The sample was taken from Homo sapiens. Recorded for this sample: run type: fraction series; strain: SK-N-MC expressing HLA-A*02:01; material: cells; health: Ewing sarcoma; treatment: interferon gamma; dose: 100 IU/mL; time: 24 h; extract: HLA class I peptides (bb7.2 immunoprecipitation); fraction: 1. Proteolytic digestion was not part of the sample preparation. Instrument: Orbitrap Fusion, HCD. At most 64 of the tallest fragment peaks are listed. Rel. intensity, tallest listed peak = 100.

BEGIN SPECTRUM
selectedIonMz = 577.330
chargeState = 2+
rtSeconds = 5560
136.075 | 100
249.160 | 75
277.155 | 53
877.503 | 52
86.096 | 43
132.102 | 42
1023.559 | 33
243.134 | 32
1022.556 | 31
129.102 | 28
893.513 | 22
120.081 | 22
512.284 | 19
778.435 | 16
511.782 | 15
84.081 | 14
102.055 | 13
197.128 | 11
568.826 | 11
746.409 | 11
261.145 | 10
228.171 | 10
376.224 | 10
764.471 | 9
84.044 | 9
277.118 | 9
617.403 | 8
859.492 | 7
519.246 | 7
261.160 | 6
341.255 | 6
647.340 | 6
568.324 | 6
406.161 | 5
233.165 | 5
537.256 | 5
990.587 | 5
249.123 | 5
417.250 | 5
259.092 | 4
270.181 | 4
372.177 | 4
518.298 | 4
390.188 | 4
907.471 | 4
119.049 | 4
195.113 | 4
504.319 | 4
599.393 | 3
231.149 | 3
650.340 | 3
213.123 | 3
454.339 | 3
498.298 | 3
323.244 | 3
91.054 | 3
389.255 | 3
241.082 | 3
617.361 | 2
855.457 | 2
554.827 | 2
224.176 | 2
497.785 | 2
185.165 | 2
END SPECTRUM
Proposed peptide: YLVKIFEEL (confidence 99%)
Modifications: none
Backbone bonds with an ion: 8 of 8
Precursor neutral mass: 1152.645 Da
Explained peaks: Imm-E-H2O 84.044, Imm-K-NH3 84.081, Imm-L/I 86.096, Imm-E 102.055, Imm-F 120.081, y1 132.102, Imm-Y 136.075, int VK 228.171, int IF-CO 233.165, int EE-H2O 241.082, y2-H2O 243.134, int FE-CO 249.123, a2 249.160, int EE 259.092, y2 261.145, int IF 261.160, int FE 277.118, b2 277.155, int LVK 341.255, y3-H2O 372.177, b3 376.224, int KIF 389.255, y3 390.188, int FEE 406.161, int LVKI 454.339, b4 504.319, b8++ 511.782, b8++ isotope 512.284, int KIFE 518.298, y4-H2O 519.246, y4 537.256, precursor-H2O++ 568.324, b5-H2O 599.393, b5 617.403, y5 650.340, b6 764.471, y6 778.435, y7-H2O 859.492, y7 877.503, b7 893.513, y8 990.587, b8 1022.556, b8 isotope 1023.559